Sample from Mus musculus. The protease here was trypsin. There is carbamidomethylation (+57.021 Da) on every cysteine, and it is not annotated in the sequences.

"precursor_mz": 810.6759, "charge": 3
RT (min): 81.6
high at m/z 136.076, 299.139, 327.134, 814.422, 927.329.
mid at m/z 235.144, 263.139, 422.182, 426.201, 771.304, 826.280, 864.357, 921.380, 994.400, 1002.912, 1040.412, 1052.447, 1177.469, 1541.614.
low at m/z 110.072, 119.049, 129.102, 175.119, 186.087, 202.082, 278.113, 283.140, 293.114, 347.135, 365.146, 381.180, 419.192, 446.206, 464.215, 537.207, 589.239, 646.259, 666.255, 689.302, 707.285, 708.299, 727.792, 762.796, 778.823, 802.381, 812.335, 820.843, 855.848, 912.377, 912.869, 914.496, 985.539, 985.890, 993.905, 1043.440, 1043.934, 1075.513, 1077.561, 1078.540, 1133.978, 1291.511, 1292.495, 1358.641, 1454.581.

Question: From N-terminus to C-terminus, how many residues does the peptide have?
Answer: Residue count: 19.

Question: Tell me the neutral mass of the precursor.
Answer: Applying (m/z − 1.00728) × 3 yields 2429.006 Da.

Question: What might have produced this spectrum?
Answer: YYVYNSVSYNHLTCEDSCR, 0.99

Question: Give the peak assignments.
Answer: 175.119 [y1], 422.182 [y3], 537.207 [y4], 666.255 [y5], 826.280 [y6], 927.329 [y7], 1040.412 [y8], 1177.469 [y9], 589.239 [y9++], 1291.511 [y10], 646.259 [y10++], 1454.581 [y11], 727.792 [y11++], 1541.614 [y12], 771.304 [y12++], 820.843 [y13++], 864.357 [y14++], 921.380 [y15++], 1002.912 [y16++], 1052.447 [y17++], 1133.978 [y18++], 327.134 [b2], 426.201 [b3], 762.796 [y12-NH3++], 812.335 [y13-NH3++], 855.848 [y14-NH3++], 912.377 [y15-H2O++], 912.869 [y15-NH3++], 993.905 [y16-H2O++], 994.400 [y16-NH3++], 1043.440 [y17-H2O++], 1043.934 [y17-NH3++], 299.139 [a2], 202.082 [internal-NS], 235.144 [internal-YV-CO], 263.139 [internal-YV], 278.113 [internal-YN], 347.135 [internal-YNS-H2O], 365.146 [internal-YNS], 464.215 [internal-VYNS], 110.072 [Imm-H], 136.076 [Imm-Y]